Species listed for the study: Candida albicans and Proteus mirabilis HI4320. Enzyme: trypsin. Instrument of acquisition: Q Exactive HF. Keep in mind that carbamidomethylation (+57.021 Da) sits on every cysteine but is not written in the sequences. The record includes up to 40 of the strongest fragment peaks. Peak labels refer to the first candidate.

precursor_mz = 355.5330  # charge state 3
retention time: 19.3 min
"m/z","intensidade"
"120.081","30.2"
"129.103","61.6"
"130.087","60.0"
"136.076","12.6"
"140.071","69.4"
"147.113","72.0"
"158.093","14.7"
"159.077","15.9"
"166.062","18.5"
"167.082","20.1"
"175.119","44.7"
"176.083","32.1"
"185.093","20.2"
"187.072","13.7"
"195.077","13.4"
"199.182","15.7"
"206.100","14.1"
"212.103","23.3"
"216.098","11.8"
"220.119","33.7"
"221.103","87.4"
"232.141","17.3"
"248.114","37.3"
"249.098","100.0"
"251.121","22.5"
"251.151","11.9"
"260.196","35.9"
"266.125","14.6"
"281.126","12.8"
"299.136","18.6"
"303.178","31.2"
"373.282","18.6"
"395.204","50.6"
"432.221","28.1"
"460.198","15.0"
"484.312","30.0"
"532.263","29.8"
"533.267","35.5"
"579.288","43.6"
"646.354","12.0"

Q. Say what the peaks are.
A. y1-H2O 129.103, y1-NH3 130.087, y1 147.113, b2-H2O 248.114, b2-NH3 249.098, y2 260.196, b2 266.125, PNS-H2O internal 281.126, PNS internal 299.136, y3 373.282, b4-NH3 460.198, y4-NH3 484.312

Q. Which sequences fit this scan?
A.
1. QHPNSQLLK (confident)

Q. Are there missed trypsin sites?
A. Zero.

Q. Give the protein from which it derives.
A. Aspartate carbamoyltransferase catalytic subunit (pyrB, B4F2M2, Proteus mirabilis), residues 33 to 41.

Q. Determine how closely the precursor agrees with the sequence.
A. Calculated m/z 355.5331 implies an error of -0.3 ppm.

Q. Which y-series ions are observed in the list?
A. y1, y2 and y3.